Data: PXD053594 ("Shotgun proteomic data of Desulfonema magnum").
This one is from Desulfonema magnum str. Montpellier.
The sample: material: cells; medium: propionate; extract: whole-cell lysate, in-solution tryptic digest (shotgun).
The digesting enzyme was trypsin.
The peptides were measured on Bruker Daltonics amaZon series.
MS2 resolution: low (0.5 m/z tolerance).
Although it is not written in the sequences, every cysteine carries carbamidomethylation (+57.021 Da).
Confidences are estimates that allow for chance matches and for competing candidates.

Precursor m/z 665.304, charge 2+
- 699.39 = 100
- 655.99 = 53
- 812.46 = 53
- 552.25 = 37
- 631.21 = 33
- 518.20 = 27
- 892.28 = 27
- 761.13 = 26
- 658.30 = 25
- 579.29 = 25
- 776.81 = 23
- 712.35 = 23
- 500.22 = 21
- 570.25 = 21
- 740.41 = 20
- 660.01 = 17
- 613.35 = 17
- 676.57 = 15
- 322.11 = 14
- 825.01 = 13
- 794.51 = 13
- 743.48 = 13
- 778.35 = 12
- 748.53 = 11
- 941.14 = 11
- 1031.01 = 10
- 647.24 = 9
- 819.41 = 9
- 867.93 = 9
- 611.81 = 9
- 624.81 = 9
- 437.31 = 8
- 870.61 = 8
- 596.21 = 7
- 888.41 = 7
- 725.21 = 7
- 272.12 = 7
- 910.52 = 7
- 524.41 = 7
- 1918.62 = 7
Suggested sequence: ATMDVLFDDFR, near certain, 99%
Modified residues: none
Chemical formula: C59H88N14O19S
Explained intensity: 55%
Backbone bonds with an ion: 6 of 10
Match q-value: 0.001
From protein: Sulfite reductase, dissimilatory-type, subunit beta (dsrB, A0A975GSN7)
Protein's organism: Desulfonema magnum
Fragment matches: 322.11 (y2) | 437.31 (y3) | 500.22 (b5-H2O) | 518.20 (b5) | 552.25 (y4) | 570.25 (y9-H2O²⁺) | 579.29 (y9²⁺) | 613.35 (b6-H2O) | 631.21 (b6) | 655.99 (prec-H2O²⁺) | 699.39 (y5) | 778.35 (b7) | 812.46 (y6)